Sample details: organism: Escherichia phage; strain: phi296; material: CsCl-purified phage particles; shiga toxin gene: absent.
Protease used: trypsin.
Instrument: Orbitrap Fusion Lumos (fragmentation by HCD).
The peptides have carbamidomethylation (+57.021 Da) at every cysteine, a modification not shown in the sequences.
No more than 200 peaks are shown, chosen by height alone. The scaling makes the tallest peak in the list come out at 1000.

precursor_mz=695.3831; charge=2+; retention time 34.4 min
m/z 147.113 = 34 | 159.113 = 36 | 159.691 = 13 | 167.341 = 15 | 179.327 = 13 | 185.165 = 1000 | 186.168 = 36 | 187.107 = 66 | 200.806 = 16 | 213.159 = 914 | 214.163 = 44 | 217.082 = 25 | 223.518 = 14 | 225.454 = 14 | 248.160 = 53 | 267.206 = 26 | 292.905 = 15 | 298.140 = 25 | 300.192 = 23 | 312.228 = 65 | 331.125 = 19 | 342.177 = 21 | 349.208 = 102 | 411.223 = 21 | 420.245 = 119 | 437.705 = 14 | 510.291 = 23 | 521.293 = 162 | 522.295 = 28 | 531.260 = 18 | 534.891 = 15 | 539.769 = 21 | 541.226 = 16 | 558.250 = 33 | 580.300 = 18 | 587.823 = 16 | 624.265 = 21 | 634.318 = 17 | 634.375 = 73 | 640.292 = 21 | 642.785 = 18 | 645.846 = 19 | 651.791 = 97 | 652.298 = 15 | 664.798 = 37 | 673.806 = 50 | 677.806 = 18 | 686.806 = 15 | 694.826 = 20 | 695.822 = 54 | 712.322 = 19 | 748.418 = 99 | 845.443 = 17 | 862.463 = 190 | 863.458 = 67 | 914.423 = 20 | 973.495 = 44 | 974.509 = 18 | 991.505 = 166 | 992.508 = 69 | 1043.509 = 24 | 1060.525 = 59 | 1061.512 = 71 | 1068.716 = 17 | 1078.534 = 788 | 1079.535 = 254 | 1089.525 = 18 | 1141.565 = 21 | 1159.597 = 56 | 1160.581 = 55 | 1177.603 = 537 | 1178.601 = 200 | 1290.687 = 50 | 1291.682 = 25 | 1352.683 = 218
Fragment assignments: 147.113 (y1); 248.160 (y2); 349.208 (y3); 420.245 (y4); 521.293 (y5); 634.375 (y6); 748.418 (y7); 862.463 (y8); 991.505 (y9); 1078.534 (y10); 539.769 (y10++); 1177.603 (y11); 1290.687 (y12); 645.846 (y12++); 213.159 (b2); 312.228 (b3); 845.443 (y8-NH3); 973.495 (y9-H2O); 1060.525 (y10-H2O); 1061.512 (y10-NH3); 531.260 (y10-NH3++); 1159.597 (y11-H2O); 1160.581 (y11-NH3); 580.300 (y11-H2O++); 510.291 (b5-H2O); 185.165 (a2); 159.113 (internal VS-CO); 187.107 (internal VS); 217.082 (internal SE); 300.192 (internal LVS); 331.125 (internal SEN); 342.177 (internal NNL); 186.168 (a2 isotope); 214.163 (b2 isotope); 522.295 (y5 isotope); 992.508 (y9 isotope); 1079.535 (y10 isotope); 1178.601 (y11 isotope); 1291.682 (y12 isotope)
First choice: VLVSENNLTATTK (prob. 99%)
PTMs: none
Chemical formula: C59H104N16O22
Monoisotopic mass: 1388.7511 Da
Error: +0.4 ppm
Backbone bonds with an ion: 12 of 12
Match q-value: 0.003
Neutral mass: 1388.752 Da
Order not fixed by the main ion series: none